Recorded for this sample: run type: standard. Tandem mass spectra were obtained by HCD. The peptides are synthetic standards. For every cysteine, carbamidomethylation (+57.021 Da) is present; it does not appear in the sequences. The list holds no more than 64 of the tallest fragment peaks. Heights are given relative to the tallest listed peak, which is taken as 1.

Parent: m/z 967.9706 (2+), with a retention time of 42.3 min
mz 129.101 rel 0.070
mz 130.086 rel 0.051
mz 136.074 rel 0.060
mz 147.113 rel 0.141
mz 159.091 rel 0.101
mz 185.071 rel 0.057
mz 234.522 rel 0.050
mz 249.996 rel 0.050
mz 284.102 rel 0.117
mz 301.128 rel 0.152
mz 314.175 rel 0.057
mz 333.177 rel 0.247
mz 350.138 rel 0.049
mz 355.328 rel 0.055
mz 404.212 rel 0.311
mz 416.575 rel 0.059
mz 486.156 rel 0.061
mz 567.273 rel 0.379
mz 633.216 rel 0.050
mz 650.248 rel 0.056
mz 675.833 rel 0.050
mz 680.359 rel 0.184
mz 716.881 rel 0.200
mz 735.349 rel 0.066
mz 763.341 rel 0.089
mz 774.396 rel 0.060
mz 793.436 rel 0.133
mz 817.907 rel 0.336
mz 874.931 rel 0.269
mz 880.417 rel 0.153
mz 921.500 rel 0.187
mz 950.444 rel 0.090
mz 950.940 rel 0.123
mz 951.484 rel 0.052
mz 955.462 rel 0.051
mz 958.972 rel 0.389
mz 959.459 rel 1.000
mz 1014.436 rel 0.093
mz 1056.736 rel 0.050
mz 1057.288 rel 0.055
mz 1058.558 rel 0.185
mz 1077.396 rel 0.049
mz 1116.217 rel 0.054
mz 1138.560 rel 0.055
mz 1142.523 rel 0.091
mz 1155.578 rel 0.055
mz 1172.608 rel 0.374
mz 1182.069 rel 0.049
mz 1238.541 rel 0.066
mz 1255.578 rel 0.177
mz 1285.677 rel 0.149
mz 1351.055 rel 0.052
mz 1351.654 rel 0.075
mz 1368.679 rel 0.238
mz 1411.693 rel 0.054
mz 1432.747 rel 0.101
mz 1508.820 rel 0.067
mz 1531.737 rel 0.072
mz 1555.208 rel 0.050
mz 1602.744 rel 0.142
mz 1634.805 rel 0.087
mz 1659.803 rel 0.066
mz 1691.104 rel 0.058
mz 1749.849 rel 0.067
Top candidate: WNSDFINHQIIYAGEK (prob. 0.99)
Modified residues: none; Calculated monoisotopic mass: 1933.9323 Da; Mass error: -2.9 ppm; Matched intensity: 79%
Fragment assignments: 147.113 -> y1 | 333.177 -> y3 | 404.212 -> y4 | 567.273 -> y5 | 680.359 -> y6 | 793.436 -> y7 | 921.500 -> y8 | 1058.558 -> y9 | 1172.608 -> y10 | 1285.677 -> y11 | 1432.747 -> y12 | 716.881 -> y12++ | 774.396 -> y13++ | 1634.805 -> y14 | 817.907 -> y14++ | 874.931 -> y15++ | 301.128 -> b2 | 650.248 -> b5 | 763.341 -> b6 | 1014.436 -> b8 | 1255.578 -> b10 | 1368.679 -> b11 | 1531.737 -> b12 | 1602.744 -> b13 | 1659.803 -> b14 | 129.101 -> y1-H2O | 130.086 -> y1-NH3 | 1155.578 -> y10-NH3 | 284.102 -> b2-NH3 | 486.156 -> b4-NH3 | 1238.541 -> b10-NH3 | 1351.654 -> b11-NH3 | 675.833 -> b11-H2O++ | 958.972 -> parent-H2O++ | 959.459 -> parent-NH3++ | 136.074 -> immonium Y | 159.091 -> immonium W